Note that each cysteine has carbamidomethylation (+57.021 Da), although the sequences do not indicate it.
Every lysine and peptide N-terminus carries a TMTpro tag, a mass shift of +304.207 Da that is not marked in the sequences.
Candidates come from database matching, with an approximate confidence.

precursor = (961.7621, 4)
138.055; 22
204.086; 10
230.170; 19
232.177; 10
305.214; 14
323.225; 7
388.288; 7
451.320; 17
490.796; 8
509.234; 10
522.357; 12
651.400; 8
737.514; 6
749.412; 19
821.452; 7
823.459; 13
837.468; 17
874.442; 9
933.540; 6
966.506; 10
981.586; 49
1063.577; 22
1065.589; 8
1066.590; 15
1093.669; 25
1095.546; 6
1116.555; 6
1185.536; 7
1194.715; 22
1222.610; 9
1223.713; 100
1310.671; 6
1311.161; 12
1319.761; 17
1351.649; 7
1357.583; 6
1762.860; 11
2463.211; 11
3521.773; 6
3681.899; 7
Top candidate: KEDLEPPAQDQEAKEQEEGEEAK - 90%
Modified residues: only the fixed ones
Formula: C140[13C]28H271N33[15N]8O59
Calculated monoisotopic mass: 3843.0168 Da
Share of listed intensity explained: 46%
Neutral mass: 3843.019 Da
Order not shown by the fragments: E2-D3, L4-E5, P6-Q16, G19-E20
What each peak is:
mz,ion
305.214,cleaved tag
451.320,y1
509.234,int(PPAQD)
522.357,y2
651.400,y3
737.514,b1
837.468,y5
874.442,y18^3
966.506,y6
981.586,b3
1095.546,y7
1223.713,b5
1311.161,y18^2

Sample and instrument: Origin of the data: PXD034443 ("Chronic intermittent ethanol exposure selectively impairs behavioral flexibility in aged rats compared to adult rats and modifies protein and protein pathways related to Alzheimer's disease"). The sample is from Rattus norvegicus. The sample: material: hippocampus; time: aged (70 weeks old at start); tmt mix: ethanol gavage and water gavage rats; fraction: 13. Protease for the digest: trypsin. Run on Q Exactive HF.